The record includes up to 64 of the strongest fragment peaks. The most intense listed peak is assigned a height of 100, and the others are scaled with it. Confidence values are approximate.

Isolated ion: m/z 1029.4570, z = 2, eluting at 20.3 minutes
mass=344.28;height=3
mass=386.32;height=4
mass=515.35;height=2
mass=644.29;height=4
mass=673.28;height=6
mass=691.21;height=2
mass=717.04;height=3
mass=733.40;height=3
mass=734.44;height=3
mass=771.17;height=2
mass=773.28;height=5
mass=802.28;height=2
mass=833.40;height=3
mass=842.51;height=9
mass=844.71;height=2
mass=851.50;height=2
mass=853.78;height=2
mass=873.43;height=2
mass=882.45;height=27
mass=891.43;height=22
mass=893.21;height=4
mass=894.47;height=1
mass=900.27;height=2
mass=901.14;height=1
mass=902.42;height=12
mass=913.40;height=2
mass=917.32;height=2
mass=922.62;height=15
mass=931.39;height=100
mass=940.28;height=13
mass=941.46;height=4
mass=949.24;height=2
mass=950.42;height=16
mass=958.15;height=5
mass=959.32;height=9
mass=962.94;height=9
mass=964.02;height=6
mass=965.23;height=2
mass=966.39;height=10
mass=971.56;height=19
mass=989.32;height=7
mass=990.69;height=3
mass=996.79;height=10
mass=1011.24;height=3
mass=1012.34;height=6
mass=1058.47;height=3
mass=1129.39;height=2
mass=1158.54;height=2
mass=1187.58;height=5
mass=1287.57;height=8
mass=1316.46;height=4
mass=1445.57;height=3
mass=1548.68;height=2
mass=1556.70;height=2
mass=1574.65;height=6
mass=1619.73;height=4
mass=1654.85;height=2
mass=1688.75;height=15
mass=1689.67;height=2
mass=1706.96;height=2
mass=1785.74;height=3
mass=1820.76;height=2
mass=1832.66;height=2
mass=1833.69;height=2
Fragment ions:
y8-H2O	882.45
b13-H3PO4	1688.75
b5	902.42
b8	1287.57
y7-H3PO4	673.28
y14-H3PO4	1574.65
b6-H2O	1012.34
y11-H3PO4	1187.58
b4	773.28
b3	644.29
y12-H3PO4	1316.46
b12	1619.73
y9-NH3	1011.24
b14-H3PO4	1785.74
y10-H3PO4	1058.47
y13-H3PO4	1445.57
y8	900.27
b11	1548.68
b7	1158.54
y7	771.17
b2	515.35
b13-H3PO4 iso1	1689.67
y8-H3PO4	802.28
y8 iso1	901.14
Peptide call: [TMT6plex]-REEEEQQEGGFAS[Phospho]PR - almost certain
Monoisotopic mass: 2056.9054 Da; Matched intensity: 30%; Bond coverage: 8 of 14; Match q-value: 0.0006; From protein: E3 ubiquitin-protein ligase UHRF1 (UHRF1, Q96T88); Location: 627-641; Species: Homo sapiens; Order not shown by the fragments: R1-E2, G9-F11, S13-R15

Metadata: Origin (species): Homo sapiens. Proteins were digested with trypsin. Which instrument and fragmentation? Orbitrap Fusion Lumos and CID. Expect fragment mass errors of up to 0.5 m/z.